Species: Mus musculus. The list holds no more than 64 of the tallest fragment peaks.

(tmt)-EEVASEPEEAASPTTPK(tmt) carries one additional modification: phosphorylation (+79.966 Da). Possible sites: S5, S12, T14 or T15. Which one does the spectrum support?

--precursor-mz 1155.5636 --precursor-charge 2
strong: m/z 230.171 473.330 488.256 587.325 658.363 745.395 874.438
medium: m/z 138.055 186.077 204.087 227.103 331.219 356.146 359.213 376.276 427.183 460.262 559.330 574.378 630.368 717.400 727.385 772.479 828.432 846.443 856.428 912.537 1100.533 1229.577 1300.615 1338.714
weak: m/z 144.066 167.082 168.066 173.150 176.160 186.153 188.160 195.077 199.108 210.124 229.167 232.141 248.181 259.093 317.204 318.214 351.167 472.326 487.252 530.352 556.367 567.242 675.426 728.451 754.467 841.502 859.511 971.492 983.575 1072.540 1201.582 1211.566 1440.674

It is on S12, making the peptide (tmt)-EEVASEPEEAAS(ph)PTTPK(tmt). Ion evidence (y4 at 675.426 and y5 at 772.479) fits S12, not T14. On the basis of y3 at 574.378, y4 at 675.426 and y5 at 772.479, the site that fits is S12, not T15. S12, not S5, is consistent with b5 at 745.395, b6 at 874.438 and b9 at 1229.577.

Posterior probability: 0.99
Fragment ions: 199.108 int PT; 227.103 int EP; 230.171 cleaved tag; 259.093 int EE; 331.219 a1; 356.146 int EPE; 359.213 b1; 376.276 y1; 427.183 int PEEA; 460.262 a2; 473.330 y2; 488.256 b2; 556.367 y3-H2O; 559.330 a3; 574.378 y3; 587.325 b3; 630.368 a4; 658.363 b4; 675.426 y4; 717.400 a5; 727.385 b5-H2O; 745.395 b5; 754.467 y5-H2O; 772.479 y5; 841.502 y6-H3PO4; 846.443 a6; 856.428 b6-H2O; 874.438 b6; 912.537 y7-H3PO4; 971.492 b7; 983.575 y8-H3PO4; 1072.540 a8; 1100.533 b8; 1201.582 a9; 1211.566 b9-H2O; 1229.577 b9; 1300.615 b10; 1338.714 y11-H3PO4; 1440.674 b12-H3PO4